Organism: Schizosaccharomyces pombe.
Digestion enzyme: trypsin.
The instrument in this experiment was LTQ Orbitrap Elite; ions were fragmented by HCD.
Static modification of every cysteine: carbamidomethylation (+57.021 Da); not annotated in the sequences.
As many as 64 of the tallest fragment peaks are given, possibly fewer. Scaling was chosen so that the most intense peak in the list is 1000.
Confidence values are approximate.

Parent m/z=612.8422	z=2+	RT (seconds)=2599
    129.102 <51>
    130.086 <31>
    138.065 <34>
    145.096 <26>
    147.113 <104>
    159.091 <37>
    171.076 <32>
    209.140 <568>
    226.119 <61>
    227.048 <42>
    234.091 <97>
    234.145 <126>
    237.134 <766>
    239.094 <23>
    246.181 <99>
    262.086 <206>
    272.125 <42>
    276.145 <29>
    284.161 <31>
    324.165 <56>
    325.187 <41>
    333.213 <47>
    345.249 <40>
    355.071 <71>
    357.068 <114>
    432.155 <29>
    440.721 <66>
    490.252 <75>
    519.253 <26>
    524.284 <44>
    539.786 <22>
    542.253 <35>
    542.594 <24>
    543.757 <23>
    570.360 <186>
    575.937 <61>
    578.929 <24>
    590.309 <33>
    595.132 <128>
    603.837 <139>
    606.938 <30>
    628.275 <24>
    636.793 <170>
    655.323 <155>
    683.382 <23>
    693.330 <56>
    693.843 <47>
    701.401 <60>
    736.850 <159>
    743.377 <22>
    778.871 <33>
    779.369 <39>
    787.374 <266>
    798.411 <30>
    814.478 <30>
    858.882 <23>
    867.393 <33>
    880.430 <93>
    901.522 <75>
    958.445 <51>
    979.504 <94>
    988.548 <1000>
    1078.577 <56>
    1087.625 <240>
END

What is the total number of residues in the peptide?
Residue count: 11.

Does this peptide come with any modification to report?
Negative.

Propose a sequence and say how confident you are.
{"HVSSLMPQVVK": "almost certain, 99%"}

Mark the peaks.
y9 = 988.55; b2 = 237.13; a2 = 209.14; y10 = 1087.63; y5 = 570.36; b6 = 655.32; p-H2O++ = 603.84; y1 = 147.11; y2 = 246.18; b9 = 979.50; b8 = 880.43; b9++ = 490.25; y8 = 901.52; b8++ = 440.72; int(PQ) = 226.12; y6 = 701.40; b3 = 324.17; b10 = 1078.58; y1-H2O = 129.10; b5 = 524.28; int(PQV) = 325.19; y3 = 345.25; y1-NH3 = 130.09; y7 = 814.48; b10++ = 539.79